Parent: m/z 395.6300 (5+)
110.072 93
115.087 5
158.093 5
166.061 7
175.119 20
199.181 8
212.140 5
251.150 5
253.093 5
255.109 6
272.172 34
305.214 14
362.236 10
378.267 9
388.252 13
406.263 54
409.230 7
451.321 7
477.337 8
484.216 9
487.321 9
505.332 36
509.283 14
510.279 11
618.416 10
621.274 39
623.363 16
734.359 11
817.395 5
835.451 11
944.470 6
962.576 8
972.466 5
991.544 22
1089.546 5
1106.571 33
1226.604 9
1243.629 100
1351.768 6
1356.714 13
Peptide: (+304.21)-TVIIHDRPDITHPR (99%)
Protein: SAFB-like transcription modulator (SLTM, Q9NWH9)
Residues whose order the peaks leave open: P8-D9
Fragment annotation: immonium H (110.072), y1-NH3 (158.093), y1 (175.119), internal IH (251.150), internal HD (253.093), y2 (272.172), whole tag (305.214), a1 (378.267), b1 (406.263), y3 (409.230), a2 (477.337), internal DRPD (484.216), b2-H2O (487.321), b2 (505.332), y4 (510.279), b3 (618.416), y5 (623.363), y7 (835.451), y8 (991.544), y9-NH3 (1089.546), y9 (1106.571), y10-NH3 (1226.604), y10 (1243.629), b9 (1351.768), y11 (1356.714)

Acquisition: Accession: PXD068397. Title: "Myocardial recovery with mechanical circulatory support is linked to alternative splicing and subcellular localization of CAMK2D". The sample material stems from Homo sapiens. The digestion used trypsin. Instrument | Q Exactive HF-X. Where isotope peaks gave a fragment's charge, it was converted to its singly charged m/z.